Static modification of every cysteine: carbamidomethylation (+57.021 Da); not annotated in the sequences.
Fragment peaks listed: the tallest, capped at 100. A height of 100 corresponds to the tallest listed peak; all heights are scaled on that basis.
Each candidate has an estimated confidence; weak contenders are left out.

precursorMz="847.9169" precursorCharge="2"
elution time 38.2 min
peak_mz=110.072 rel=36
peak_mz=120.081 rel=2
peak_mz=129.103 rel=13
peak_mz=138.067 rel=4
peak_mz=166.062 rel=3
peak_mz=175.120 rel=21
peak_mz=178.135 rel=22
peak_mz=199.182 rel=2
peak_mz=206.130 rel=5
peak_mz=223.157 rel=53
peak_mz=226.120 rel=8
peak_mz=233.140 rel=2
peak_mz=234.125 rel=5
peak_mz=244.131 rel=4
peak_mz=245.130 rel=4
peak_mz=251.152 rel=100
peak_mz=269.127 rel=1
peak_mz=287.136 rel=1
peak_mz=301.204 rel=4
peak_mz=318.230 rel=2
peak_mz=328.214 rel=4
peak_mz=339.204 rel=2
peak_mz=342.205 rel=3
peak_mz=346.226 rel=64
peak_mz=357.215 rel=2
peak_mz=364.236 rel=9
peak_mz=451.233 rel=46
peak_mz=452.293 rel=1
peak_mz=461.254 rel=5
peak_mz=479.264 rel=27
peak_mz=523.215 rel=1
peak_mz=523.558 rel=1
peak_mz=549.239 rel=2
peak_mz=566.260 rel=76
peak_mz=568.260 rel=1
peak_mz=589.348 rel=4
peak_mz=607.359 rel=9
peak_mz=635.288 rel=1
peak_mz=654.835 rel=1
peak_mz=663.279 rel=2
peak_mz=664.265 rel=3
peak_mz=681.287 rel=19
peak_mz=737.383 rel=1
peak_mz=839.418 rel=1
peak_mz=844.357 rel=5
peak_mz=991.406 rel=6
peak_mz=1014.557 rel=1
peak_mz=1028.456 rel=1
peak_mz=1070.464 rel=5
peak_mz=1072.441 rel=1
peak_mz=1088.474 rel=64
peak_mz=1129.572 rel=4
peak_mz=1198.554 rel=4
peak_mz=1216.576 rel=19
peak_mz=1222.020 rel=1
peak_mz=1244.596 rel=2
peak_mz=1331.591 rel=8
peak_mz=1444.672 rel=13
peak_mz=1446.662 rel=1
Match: HLLDKPFYN(+0.98)DFER
P(correct): 99%
Modified residues: deamidation on N9
Elemental formula: C79H111N19O23
Explained intensity: 87%
Cleavages seen: 9 of 12
Source protein: Polyunsaturated fatty acid 5-lipoxygenase (ALOX5, P09917)
Position in protein: 36-48
Species: Homo sapiens
What each peak is: 175.120 (y1); 451.233 (y3); 566.260 (y4); 681.287 (y5); 844.357 (y6); 1088.474 (y8); 1216.576 (y9); 1331.591 (y10); 1444.672 (y11); 251.152 (b2); 364.236 (b3); 479.264 (b4); 607.359 (b5); 1014.557 (b8); 1129.572 (b9); 1244.596 (b10); 287.136 (y2-NH3); 549.239 (y4-NH3); 663.279 (y5-H2O); 664.265 (y5-NH3); 1070.464 (y8-H2O); 1198.554 (y9-H2O); 233.140 (b2-H2O); 346.226 (b3-H2O); 461.254 (b4-H2O); 589.348 (b5-H2O); 223.157 (a2); 244.131 (int(DK)); 245.130 (int(PF)); 342.205 (int(LLD)); 357.215 (int(LDK)); 110.072 (Imm-H); 120.081 (Imm-F)

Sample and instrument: The sample under study is from Homo sapiens. The proteins underwent trypsin digestion. MS2 fragmentation method: HCD.